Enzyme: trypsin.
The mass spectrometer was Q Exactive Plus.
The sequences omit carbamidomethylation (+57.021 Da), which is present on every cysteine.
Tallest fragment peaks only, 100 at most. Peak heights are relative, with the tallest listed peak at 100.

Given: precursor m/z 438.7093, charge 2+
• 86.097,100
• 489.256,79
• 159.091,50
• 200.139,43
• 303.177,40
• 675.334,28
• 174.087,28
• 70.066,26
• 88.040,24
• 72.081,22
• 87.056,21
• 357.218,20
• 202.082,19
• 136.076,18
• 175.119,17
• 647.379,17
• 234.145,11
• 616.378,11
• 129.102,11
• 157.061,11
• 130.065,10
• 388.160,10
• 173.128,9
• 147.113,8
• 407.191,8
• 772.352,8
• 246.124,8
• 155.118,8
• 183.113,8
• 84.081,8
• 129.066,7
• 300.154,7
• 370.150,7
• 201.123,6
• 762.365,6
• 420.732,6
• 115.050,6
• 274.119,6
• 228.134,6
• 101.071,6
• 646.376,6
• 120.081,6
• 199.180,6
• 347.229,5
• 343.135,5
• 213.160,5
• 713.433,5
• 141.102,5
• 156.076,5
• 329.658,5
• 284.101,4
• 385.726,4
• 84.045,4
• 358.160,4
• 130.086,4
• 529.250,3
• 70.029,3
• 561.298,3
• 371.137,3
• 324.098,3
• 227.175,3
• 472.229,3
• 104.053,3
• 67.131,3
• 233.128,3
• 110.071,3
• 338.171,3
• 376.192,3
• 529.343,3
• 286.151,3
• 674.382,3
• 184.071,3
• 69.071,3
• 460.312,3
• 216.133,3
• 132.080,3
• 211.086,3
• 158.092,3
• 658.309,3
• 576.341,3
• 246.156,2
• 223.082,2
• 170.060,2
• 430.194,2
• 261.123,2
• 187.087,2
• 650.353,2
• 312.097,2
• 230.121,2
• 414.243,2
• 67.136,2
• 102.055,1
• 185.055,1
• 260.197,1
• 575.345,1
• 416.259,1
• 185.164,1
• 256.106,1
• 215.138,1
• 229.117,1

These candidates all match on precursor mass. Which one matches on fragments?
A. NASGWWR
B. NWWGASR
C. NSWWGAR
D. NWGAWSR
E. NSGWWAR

Result: C, NSWWGAR. The b and y ion matches total 2 for A, 2 for B, 9 for C, 2 for D and 6 for E.

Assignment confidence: very high, 99%
Interpreted peaks: 489.256 -> y4 | 159.091 -> Imm-W | 303.177 -> y3 | 675.334 -> y5 | 174.087 -> a2 | 87.056 -> a1 | 202.082 -> b2 | 175.119 -> y1 | 388.160 -> b3 | 370.150 -> b3-H2O | 762.365 -> y6 | 329.658 -> y5-NH3++ | 371.137 -> b3-NH3 | 472.229 -> y4-NH3 | 338.171 -> y5++ | 286.151 -> y3-NH3 | 184.071 -> b2-H2O | 158.092 -> y1-NH3 | 658.309 -> y5-NH3 | 246.156 -> y2 | 430.194 -> precursor-NH3++ | 185.055 -> b2-NH3